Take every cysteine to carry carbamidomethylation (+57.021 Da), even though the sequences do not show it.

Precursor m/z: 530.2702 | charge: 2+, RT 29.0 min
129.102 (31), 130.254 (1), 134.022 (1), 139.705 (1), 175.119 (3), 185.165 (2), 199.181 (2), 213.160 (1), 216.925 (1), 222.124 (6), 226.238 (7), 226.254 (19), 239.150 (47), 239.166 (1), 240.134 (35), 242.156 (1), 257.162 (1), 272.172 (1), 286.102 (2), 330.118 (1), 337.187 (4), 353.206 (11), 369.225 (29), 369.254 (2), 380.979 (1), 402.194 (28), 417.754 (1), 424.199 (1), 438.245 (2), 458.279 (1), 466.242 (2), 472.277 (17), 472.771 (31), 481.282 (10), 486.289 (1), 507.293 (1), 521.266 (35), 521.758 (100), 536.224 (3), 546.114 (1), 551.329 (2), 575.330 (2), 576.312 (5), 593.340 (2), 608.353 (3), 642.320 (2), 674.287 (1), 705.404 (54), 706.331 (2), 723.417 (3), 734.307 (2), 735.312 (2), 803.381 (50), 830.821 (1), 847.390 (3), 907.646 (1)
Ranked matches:
  QKPGLS[Phospho]PPR	99%
Mods: phosphorylation on S6
Calculated monoisotopic mass: 1058.5274 Da
Error: -1.5 ppm
Explained intensity: 73%
Neutral mass: 1058.526 Da
Marked peaks: 175.119 = y1; 239.150 = b2-H2O; 240.134 = b2-NH3; 257.162 = b2; 272.172 = y2; 337.187 = b3-NH3; 353.206 = y7-H3PO4++; 369.225 = y3; 402.194 = y7++; 438.245 = y4-H3PO4; 466.242 = y8++; 481.282 = precursor-H3PO4++; 507.293 = b5-NH3; 521.266 = precursor-H2O++; 521.758 = precursor-NH3++; 536.224 = y4; 551.329 = y5-H3PO4; 593.340 = b6-H3PO4; 608.353 = y6-H3PO4; 674.287 = b6-NH3; 705.404 = y7-H3PO4; 706.331 = y6; 803.381 = y7

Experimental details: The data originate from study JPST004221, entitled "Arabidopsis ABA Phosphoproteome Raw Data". Derived from Arabidopsis thaliana. The study tracks how the Arabidopsis phosphoproteome responds to abscisic acid over time in shoots and roots. Two-week-old wild-type Col-0 seedlings were treated with 50 µM ABA for 0, 15, 30 and 90 min, with three independent biological replicates per condition. Phosphopeptides enriched by HAMMOC (hydroxy acid-modified metal oxide chromatography); label-free quantification by data-dependent acquisition on a Q Exactive. Experimental condition: strain: Col-0; genotype: wild type; material: root; treatment: abscisic acid (ABA); dose: 50 µM; time: 0 min; extract: phosphopeptide enrichment (HAMMOC). For digestion, trypsin was used. MS2 spectra: HCD, acquired on Q Exactive.